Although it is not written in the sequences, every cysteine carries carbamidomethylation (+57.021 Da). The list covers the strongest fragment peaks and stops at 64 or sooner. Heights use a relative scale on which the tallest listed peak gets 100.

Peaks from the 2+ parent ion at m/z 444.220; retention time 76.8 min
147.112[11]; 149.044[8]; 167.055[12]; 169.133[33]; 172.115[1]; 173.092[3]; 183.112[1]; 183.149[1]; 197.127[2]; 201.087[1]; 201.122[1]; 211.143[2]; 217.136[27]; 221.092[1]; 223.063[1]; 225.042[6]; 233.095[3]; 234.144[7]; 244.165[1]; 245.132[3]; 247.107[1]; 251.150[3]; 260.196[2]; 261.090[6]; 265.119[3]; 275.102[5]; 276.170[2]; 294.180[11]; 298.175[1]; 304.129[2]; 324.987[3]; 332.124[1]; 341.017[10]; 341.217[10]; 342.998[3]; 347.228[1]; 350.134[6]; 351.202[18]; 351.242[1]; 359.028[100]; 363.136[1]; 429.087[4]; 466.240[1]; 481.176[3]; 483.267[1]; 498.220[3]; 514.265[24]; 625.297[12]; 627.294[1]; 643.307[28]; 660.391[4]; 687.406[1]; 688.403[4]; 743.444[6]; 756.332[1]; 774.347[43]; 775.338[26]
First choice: IMEYGFK, high
PTMs: none
Elemental formula: C42H62N8O11S
Monoisotopic mass: 886.4259 Da
Bonds covered: 6 of 6
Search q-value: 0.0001
Protein match: DNA-directed RNA polymerase subunit beta' (rpoC, Q6MJ10)
Residues: 611-617
Measured neutral mass: 886.425 Da
Order not shown by the fragments: none
Labelled peaks:
147.112[11] (y1+); 149.044[8] (?); 167.055[12] (?); 169.133[33] (?); 172.115[1] (?); 173.092[3] (?); 183.112[1] (?); 183.149[1] (?); 197.127[2] (?); 201.087[1] (?); 201.122[1] (?); 211.143[2] (?); 217.136[27] (a2+); 221.092[1] (?); 223.063[1] (?); 225.042[6] (?); 233.095[3] (?); 234.144[7] (?); 244.165[1] (?); 245.132[3] (b2+); 247.107[1] (?); 251.150[3] (?); 260.196[2] (?); 261.090[6] (?); 265.119[3] (?); 275.102[5] (?); 276.170[2] (y2-H2O+); 294.180[11] (y2+); 298.175[1] (?); 304.129[2] (?); 324.987[3] (?); 332.124[1] (internal EYG-H2O); 341.017[10] (?); 341.217[10] (?); 342.998[3] (?); 347.228[1] (?); 350.134[6] (internal EYG); 351.202[18] (y3+); 351.242[1] (?); 359.028[100] (?); 363.136[1] (?); 429.087[4] (?); 466.240[1] (?); 481.176[3] (internal MEYG); 483.267[1] (?); 498.220[3] (?); 514.265[24] (y4+); 625.297[12] (y5-H2O+); 627.294[1] (?); 643.307[28] (y5+); 660.391[4] (?); 687.406[1] (?); 688.403[4] (?); 743.444[6] (?); 756.332[1] (y6-H2O+); 774.347[43] (y6+); 775.338[26] (?)

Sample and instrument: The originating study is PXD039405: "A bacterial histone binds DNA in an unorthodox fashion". Proteolysis: trypsin. Dissociation method: HCD.